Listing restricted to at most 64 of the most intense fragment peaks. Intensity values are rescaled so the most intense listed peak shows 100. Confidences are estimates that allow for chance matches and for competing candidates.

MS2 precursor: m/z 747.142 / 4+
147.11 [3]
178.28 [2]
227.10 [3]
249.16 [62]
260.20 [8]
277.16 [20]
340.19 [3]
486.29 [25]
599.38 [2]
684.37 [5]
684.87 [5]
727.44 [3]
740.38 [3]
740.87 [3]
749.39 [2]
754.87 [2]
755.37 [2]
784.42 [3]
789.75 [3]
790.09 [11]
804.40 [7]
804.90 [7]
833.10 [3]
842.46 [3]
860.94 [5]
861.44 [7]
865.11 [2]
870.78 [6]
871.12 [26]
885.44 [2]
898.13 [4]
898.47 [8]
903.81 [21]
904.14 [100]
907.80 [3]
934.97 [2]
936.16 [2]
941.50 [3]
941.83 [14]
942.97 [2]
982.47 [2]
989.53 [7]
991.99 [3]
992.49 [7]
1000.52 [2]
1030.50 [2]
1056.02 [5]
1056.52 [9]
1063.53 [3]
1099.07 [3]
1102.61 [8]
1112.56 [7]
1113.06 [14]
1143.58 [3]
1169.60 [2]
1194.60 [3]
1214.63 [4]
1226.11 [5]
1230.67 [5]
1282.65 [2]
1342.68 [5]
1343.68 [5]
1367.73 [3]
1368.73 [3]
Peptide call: YIVNEPRDVGYLAQHQLFDQIPELK [very strong, 99%]
Modified residues: none | Calculated mass: 2984.5396 Da | Bonds covered: 15 of 24 | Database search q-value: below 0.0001 | Protein match: Bifunctional peptidase and arginyl-hydroxylase JMJD5 (KDM8, Q8N371) | Residues: 262-286 | Organism: Homo sapiens | Observed mass: 2984.539 Da
Marked peaks:
ion	m/z
y1	147.11
a2	249.16
y2	260.20
b2	277.16
internal IPE	340.19
y4	486.29
y5	599.38
y11++	684.37
y11++ M+1	684.87
y6	727.44
y20+++	789.75
y7	842.46
y22+++	870.78
y23+++	903.81
y24+++	941.50
y8	989.53
y9	1102.61
b10	1143.58
y10	1230.67
y11	1367.73
y11 M+1	1368.73

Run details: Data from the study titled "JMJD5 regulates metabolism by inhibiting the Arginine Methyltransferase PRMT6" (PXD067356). The study's record names Homo sapiens and Mus musculus. Sample details: genotype: JMJD5 wild type. The digest was prepared with trypsin. Precursors were fragmented using HCD; instrument: Orbitrap Fusion Lumos.